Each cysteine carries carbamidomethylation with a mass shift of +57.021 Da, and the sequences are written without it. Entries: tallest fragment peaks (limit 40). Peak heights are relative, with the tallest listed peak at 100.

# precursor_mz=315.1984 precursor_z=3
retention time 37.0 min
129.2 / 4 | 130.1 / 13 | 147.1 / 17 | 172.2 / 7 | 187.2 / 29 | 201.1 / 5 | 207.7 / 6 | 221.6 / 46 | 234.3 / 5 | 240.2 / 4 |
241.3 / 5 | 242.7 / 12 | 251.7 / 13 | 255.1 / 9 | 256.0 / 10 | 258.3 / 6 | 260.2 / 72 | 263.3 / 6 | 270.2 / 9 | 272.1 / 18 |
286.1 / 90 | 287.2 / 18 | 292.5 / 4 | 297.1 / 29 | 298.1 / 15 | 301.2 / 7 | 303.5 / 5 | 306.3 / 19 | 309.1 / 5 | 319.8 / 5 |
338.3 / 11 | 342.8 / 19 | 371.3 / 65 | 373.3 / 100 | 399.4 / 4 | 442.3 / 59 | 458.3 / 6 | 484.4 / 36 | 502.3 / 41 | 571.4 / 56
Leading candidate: KEIAEILK
Match probability: 99%
Alternatives: none
Modified residues: none
Elemental formula: C43H78N10O13
Error: -1.7 ppm
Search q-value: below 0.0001
Protein match: Small ribosomal subunit protein uS8 (rpsH, A6QJ78)
Protein positions: 34-41
Observed mass: 942.573 Da
Residues whose order the peaks leave open: K1-I3
Ions assigned:
ion	m/z
y1-H2O+	129.2
y1+	147.1
y3++	187.2
b4++	221.6
b2-H2O+	240.2
y4-H2O++	242.7
y4++	251.7
y2+	260.2
b5++	286.1
b6++	342.8
b3+	371.3
y3+	373.3
b4+	442.3
y4+	502.3
b5+	571.4

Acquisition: The sample originates from Staphylococcus aureus subsp. aureus str. Newman. Digested with trypsin. Precursors were fragmented using CID. Fragment m/z values are accurate only to about 0.5.